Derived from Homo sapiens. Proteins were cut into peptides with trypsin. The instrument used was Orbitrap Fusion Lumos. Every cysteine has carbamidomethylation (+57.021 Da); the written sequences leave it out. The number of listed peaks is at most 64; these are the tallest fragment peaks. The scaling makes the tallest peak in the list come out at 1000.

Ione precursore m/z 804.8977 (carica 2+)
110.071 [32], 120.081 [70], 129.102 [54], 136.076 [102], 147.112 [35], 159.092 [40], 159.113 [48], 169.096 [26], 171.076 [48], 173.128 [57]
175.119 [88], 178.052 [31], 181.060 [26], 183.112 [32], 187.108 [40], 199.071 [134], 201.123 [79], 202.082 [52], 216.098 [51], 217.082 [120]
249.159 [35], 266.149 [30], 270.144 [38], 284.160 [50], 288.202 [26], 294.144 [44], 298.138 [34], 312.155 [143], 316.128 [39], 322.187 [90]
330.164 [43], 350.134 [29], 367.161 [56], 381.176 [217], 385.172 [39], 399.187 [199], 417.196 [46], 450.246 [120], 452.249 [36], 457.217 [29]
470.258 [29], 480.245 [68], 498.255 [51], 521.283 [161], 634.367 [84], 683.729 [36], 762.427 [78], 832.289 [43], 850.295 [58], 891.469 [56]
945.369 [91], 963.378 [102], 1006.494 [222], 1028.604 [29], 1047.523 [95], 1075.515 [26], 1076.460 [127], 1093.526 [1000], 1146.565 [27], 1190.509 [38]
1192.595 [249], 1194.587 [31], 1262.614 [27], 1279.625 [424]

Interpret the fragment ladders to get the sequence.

For precursor m/z 804.8977 and charge 2+: neutral mass 1607.781 Da.

For the y series, read from the C-terminus and start from water plus a proton (19.018):
y1 175.119: +156.101 = R
y2 322.187: +147.068 = F
y3 450.246: +128.059 = Q
y4 521.283: +71.037 = A
y5 634.367: +113.084 = L/I
y6 762.427: +128.060 = Q
y7 891.469: +129.042 = E
y8 1006.494: +115.025 = possibly D
y9 1093.526: +87.032 = S
y10 1192.595: +99.069 = V
y11 1279.625: +87.030 = S
Taking the last y ion from MH+ leaves 329.16 = residues left unassigned

Take a proton (1.007) as the start and read the b series from the N-terminus:
b2 217.082: +216.075 = possibly D + T, or E + S
b3 330.164: +113.082 = L/I
b4 417.196: +87.032 = S

Partial sequence: (216.075 Da)LSVS(115.025 Da)EQLAQFR. Leu and Ile weigh the same, so both are written L.

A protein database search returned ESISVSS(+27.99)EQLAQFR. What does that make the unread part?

- ES: calculated 216.075, observed 216.075
- S(+27.99): calculated 115.027, observed 115.025
Total: 1607.779 Da calculated, 1607.781 Da from the precursor.

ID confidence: strong
Assignments: 120.081 -> imm(F), 159.113 -> int(SV-CO), 169.096 -> int(SV-H2O), 173.128 -> int(SI-CO), 175.119 -> y1, 183.112 -> int(SI-H2O), 187.108 -> int(SV), 199.071 -> b2-H2O, 201.123 -> int(SI), 217.082 -> b2, 312.155 -> b3-H2O, 322.187 -> y2, 330.164 -> b3, 399.187 -> b4-H2O, 417.196 -> b4, 450.246 -> y3, 498.255 -> b5-H2O, 521.283 -> y4, 634.367 -> y5, 762.427 -> y6, 891.469 -> y7, 1006.494 -> y8, 1075.515 -> y9-H2O, 1093.526 -> y9, 1192.595 -> y10, 1279.625 -> y11